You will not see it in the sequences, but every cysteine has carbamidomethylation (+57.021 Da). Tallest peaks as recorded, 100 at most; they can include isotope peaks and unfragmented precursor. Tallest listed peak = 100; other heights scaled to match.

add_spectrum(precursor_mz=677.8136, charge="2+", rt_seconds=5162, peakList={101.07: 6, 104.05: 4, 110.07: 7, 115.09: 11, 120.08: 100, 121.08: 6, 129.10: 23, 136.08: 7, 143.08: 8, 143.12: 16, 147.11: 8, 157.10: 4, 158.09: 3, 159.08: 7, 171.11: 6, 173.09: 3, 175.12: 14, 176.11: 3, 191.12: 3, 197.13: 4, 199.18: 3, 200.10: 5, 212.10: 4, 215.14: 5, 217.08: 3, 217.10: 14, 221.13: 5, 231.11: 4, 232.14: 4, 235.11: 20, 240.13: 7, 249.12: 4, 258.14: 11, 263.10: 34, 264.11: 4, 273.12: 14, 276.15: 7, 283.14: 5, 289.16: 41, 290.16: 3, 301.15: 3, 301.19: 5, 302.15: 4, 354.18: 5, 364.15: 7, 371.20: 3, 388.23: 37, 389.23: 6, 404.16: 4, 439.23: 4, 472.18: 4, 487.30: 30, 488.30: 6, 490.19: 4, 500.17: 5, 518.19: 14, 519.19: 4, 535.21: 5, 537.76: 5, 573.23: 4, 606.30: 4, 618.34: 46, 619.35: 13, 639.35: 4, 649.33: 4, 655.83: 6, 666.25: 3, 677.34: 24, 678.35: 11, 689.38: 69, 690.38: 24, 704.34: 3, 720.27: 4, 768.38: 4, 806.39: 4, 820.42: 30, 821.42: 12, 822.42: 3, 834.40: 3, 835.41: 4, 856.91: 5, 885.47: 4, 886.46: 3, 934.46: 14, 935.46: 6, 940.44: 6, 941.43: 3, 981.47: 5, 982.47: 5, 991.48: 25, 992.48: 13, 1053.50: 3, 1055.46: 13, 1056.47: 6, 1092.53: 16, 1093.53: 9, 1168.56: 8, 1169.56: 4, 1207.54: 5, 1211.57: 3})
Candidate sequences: {"FDTGNMAMVVGGR": 0.99}
PTMs: none; Matched intensity: 68%; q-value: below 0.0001; Source protein: 40S ribosomal protein S4 (NEMVEDRAFT_v1g173646, A7SRV8); Protein's organism: Nematostella vectensis; Precursor neutral mass: 1353.613 Da; Order not fixed by the main ion series: F1-D2
Annotation: [(104.05, "imm(M)"), (120.08, "imm(F)"), (121.08, "imm(F) 13C"), (129.10, "int(VG-CO)"), (157.10, "int(VG)"), (158.09, "y1-NH3+"), (159.08, "int(TG)"), (175.12, "y1+"), (217.08, "int(DT)"), (231.11, "int(MV)"), (232.14, "y2+"), (235.11, "a2+"), (263.10, "b2+"), (264.11, "b2+ 13C"), (273.12, "int(TGN)"), (289.16, "y3+"), (290.16, "y3+ 13C"), (302.15, "int(AMV)"), (364.15, "b3+"), (371.20, "y4-NH3+"), (388.23, "y4+"), (389.23, "y4+ 13C"), (404.16, "int(TGNM)"), (487.30, "y5+"), (488.30, "y5+ 13C"), (518.19, "b5-NH3+"), (519.19, "b5-NH3+ 13C"), (535.21, "b5+"), (537.76, "y11-H2O++"), (618.34, "y6+"), (619.35, "y6+ 13C"), (666.25, "b6+"), (689.38, "y7+"), (690.38, "y7+ 13C"), (720.27, "b7-NH3+"), (820.42, "y8+"), (821.42, "y8+ 13C"), (822.42, "y8+ 13C2"), (934.46, "y9+"), (935.46, "y9+ 13C"), (991.48, "y10+"), (992.48, "y10+ 13C"), (1092.53, "y11+"), (1093.53, "y11+ 13C")]

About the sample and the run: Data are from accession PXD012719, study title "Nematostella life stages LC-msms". Species: Nematostella vectensis. Digestion enzyme: trypsin. The measurements used Q Exactive as the mass spectrometer and HCD for fragmentation.